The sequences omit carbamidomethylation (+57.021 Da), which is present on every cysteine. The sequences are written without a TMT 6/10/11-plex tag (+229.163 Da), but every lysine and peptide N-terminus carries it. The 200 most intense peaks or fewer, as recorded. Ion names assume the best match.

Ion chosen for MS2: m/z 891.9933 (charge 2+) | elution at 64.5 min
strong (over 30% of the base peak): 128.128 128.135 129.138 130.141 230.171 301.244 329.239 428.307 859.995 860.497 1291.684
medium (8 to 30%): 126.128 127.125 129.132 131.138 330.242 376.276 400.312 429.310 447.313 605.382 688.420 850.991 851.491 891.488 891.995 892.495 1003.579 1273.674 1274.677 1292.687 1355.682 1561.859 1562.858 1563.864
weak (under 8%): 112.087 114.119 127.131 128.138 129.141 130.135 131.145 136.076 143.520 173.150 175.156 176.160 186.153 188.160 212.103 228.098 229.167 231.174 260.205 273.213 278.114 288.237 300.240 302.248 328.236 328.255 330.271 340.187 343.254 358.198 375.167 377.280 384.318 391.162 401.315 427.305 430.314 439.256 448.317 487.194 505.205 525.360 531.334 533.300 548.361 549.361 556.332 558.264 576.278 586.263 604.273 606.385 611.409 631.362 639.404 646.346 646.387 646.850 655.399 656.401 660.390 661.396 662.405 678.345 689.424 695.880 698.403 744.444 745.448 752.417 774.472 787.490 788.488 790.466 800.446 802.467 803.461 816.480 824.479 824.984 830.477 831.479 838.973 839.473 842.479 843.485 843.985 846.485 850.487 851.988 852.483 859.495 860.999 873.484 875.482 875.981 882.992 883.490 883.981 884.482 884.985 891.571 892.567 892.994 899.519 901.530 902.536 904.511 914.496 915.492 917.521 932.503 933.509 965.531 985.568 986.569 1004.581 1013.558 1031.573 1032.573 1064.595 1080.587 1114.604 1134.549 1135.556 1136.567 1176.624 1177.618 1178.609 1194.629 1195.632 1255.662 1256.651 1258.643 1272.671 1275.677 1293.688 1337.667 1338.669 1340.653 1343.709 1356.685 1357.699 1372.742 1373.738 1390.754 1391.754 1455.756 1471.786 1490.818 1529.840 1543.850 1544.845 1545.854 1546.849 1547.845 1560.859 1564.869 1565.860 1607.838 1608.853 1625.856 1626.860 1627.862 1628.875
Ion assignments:
- 376.276: y1
- 447.313: y2
- 548.361: y3
- 605.382: y4
- 752.417: y5
- 965.531: y7
- 1355.682: y10
- 678.345: y10++
- 329.239: b1
- 428.307: b2
- 655.399: b4
- 932.503: b6
- 1031.573: b7
- 531.334: y3-NH3
- 688.420: y5-CH4SO
- 787.490: y6-CH4SO
- 901.530: y7-CH4SO
- 1064.595: y8-CH4SO
- 1291.684: y10-CH4SO
- 1337.667: y10-H2O
- 646.346: y10-CH4SO++
- 1390.754: y11-CH4SO
- 800.446: b5-H2O
- 914.496: b6-H2O
- 1013.558: b7-H2O
- 1114.604: b8-CH4SO
- 1272.671: b10-CH4SO
- 1343.709: b11-CH4SO
- 301.244: a1
- 400.312: a2
- 904.511: a6
- 1003.579: a7
- 859.995: p-CH4SO++
- 882.992: p-H2O++
- 883.490: p-NH3++
- 891.995: p++
- 228.098: int. P(ox)N
- 278.114: int. NY
- 391.162: int. P(ox)NY
- 505.205: int. P(ox)NYN
- 604.273: int. P(ox)NYNV
- 136.076: Imm-Y
- 230.171: intact tag
- 126.128: reporter ion
- 127.125: reporter ion
- 127.131: reporter ion
- 128.128: reporter ion
- 128.135: reporter ion
- 128.138: reporter ion
- 129.132: reporter ion
- 129.138: reporter ion
- 129.141: reporter ion
- 130.135: reporter ion
- 130.141: reporter ion
- 131.138: reporter ion
- 131.145: reporter ion
- 231.174: intact tag M+1
- 302.248: a1 M+1
- 330.242: b1 M+1
- 377.280: y1 M+1
- 401.315: a2 M+1
- 429.310: b2 M+1
- 430.314: b2 M+2
- 448.317: y2 M+1
- 549.361: y3 M+1
- 606.385: y4 M+1
- 646.850: y10-CH4SO++ M+1
- 656.401: b4 M+1
- 689.424: y5-CH4SO M+1
- 788.488: y6-CH4SO M+1
- 860.497: p-CH4SO++ M+1
- 860.999: p-CH4SO++ M+2
- 883.981: p-NH3++ M+1
- 892.495: p++ M+1
- 892.994: p++ M+2
- 902.536: y7-CH4SO M+1
- 915.492: b6-H2O M+1
- 933.509: b6 M+1
- 1004.581: a7 M+1
- 1032.573: b7 M+1
- 1292.687: y10-CH4SO M+1
- 1293.688: y10-CH4SO M+2
- 1338.669: y10-H2O M+1
- 1356.685: y10 M+1
- 1357.699: y10 M+2
- 1391.754: y11-CH4SO M+1
Candidate: VVP(ox)NYNVM(ox)GTAK
Estimated confidence: 0.50

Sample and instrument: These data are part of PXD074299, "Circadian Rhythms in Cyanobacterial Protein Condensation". The specimen is from Synechococcus elongatus PCC 7942 = FACHB-805. Conditions of this sample: strain: PCC 7942; time: dusk; extract: soluble supernatant fraction. For digestion, trypsin was used. Run on Orbitrap Fusion Lumos, fragmented with HCD.